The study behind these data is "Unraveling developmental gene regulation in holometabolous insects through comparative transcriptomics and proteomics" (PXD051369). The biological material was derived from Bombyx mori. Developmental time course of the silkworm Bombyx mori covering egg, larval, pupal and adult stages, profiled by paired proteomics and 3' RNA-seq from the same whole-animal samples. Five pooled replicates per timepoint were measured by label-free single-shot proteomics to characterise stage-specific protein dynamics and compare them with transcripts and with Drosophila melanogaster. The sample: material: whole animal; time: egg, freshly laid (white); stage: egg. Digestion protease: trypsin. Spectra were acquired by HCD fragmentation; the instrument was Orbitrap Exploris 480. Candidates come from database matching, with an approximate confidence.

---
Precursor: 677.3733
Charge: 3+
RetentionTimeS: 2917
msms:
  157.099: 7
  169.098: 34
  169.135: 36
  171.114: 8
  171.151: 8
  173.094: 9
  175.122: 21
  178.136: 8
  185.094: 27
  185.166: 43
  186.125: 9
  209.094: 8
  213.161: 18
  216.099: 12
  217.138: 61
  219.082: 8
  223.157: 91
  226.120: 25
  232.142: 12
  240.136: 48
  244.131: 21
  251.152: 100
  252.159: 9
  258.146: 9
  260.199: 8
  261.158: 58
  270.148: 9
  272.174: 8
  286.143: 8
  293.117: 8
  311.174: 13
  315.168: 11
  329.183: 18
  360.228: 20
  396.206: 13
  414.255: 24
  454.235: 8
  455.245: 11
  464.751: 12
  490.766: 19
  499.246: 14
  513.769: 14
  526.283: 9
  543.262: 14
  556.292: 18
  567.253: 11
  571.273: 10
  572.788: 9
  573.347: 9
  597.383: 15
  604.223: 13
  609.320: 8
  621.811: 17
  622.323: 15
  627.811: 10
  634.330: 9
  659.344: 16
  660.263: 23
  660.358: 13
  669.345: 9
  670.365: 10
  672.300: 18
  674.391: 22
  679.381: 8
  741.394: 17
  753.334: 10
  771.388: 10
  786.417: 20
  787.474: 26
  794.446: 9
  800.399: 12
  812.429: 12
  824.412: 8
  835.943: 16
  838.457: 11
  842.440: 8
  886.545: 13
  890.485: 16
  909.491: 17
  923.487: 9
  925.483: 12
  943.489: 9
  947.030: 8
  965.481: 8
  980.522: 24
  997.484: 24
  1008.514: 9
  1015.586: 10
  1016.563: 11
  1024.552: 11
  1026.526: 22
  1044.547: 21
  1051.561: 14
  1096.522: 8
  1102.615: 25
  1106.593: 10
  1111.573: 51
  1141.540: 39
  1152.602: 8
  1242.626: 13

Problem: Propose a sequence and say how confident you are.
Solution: HLYEEKKSEVITNVVNK, 99%

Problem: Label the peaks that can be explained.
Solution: 261.158 [y2], 360.228 [y3], 573.347 [y5], 674.391 [y6], 787.474 [y7], 886.545 [y8], 1015.586 [y9], 1102.615 [y10], 890.485 [y15++], 947.030 [y16++], 251.152 [b2], 543.262 [b4], 672.300 [b5], 800.399 [b6], 464.751 [b7++], 572.788 [b9++], 622.323 [b10++], 786.417 [b13++], 835.943 [b14++], 244.131 [y2-NH3], 329.183 [y6-NH3++], 396.206 [b3-H2O], 670.365 [b11-NH3++], 223.157 [a2], 315.168 [int TNV]

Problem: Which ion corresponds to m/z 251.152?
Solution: Assignment for m/z 251.152: b2, i.e. the first 2 residues (HL), charge 1+.

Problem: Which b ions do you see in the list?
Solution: b2, b4, b5, b6, b7, b9, b10, b13 and b14.

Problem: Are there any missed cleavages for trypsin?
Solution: It contains 2, located after K6 and K7.